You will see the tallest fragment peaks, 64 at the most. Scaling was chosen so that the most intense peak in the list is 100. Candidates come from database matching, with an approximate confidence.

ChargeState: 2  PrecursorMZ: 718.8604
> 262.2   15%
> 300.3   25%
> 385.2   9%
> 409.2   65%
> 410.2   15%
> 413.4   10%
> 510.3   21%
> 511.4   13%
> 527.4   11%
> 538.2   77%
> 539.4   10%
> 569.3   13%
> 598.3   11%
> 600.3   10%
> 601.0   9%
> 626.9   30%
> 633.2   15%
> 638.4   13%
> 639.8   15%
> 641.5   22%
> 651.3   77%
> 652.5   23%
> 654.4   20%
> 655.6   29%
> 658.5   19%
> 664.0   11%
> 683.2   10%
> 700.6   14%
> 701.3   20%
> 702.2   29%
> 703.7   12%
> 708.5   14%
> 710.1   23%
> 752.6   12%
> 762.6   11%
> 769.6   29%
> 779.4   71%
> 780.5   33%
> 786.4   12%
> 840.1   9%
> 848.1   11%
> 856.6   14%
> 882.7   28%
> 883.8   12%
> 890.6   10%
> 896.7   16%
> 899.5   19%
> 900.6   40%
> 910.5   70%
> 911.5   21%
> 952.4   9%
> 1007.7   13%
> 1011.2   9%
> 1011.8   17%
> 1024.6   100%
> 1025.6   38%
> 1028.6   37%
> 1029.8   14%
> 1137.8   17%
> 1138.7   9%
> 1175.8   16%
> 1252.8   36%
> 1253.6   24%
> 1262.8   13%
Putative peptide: ALDLNMQLEFSR [99%]
Modified residues: none | Elemental formula: C62H101N17O20S | Theoretical neutral mass: 1435.7129 Da | Precursor error: -4.7 ppm | Backbone bonds with an ion: 10 of 11
Peak annotations:
y2: 262.2
y3: 409.2
y4: 538.2
y5: 651.3
y6: 779.4
y7: 910.5
y8: 1024.6
y9: 1137.8
y9(2+): 569.3
y10: 1252.8
y10(2+): 626.9
b3: 300.3
b4: 413.4
b5: 527.4
b6: 658.5
b7: 786.4
b8: 899.5
b9: 1028.6
b10: 1175.8
b11: 1262.8
b5-17: 510.3
a4: 385.2
precursor-18(2+): 710.1
y3+i: 410.2
y5+i: 652.5
y6+i: 780.5
y7+i: 911.5
y8+i: 1025.6
b9+i: 1029.8
y9+i: 1138.7
y10+i: 1253.6

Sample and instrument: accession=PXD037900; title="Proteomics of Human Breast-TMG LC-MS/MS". The sample: organism: Homo sapiens; material: decellularized breast tissue extracellular matrix; method: nanoLC-MS/MS, LTQ-Orbitrap Elite. The protein sample was treated with trypsin for digestion. Ions fragmented via CID. MS2 resolution: low (0.5 m/z tolerance).